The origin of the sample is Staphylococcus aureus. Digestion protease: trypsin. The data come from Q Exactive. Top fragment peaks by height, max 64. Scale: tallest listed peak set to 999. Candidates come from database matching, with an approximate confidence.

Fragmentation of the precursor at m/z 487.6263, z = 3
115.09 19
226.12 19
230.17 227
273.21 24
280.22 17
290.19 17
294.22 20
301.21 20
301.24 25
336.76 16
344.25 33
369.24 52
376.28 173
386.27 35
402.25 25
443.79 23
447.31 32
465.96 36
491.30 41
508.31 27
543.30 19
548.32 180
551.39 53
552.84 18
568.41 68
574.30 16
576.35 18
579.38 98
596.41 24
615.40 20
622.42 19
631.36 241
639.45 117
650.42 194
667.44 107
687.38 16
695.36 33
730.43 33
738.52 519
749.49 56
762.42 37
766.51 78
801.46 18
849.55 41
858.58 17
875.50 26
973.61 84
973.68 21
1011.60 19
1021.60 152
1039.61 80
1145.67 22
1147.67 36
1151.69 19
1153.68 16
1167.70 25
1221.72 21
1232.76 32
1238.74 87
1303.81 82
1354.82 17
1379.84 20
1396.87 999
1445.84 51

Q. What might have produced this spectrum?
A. {"(tmt)-RPLAVM(ox)GDK(tmt)": "99%"}

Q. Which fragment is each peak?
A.
| m/z | ion |
|---|---|
| 376.28 | y1+ +K(tmt) |
| 491.30 | y2+ +D |
| 548.32 | y3+ +G |
| 695.36 | y4+ +M(ox) |
| 386.27 | b1+ +(tmt)-R |
| 596.41 | b3+ +PL |
| 667.44 | b4+ +A |
| 766.51 | b5+ +V |
| 543.30 | b8++ +M(ox)GD |
| 631.36 | y4-CH4SO+ |
| 730.43 | y5-CH4SO+ |
| 801.46 | y6-CH4SO+ |
| 1011.60 | y8-CH4SO+ |
| 579.38 | b3-NH3+ |
| 290.19 | b3-NH3++ |
| 650.42 | b4-NH3+ |
| 749.49 | b5-NH3+ |
| 849.55 | b6-CH4SO+ |
| 1021.60 | b8-CH4SO+ |
| 568.41 | a3+ |
| 639.45 | a4+ |
| 738.52 | a5+ |
| 230.17 | cleaved tag |

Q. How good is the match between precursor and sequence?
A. From the calculated m/z, 487.6268, an error of -1.1 ppm follows.

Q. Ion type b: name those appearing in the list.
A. b1, b3, b4, b5 and b8.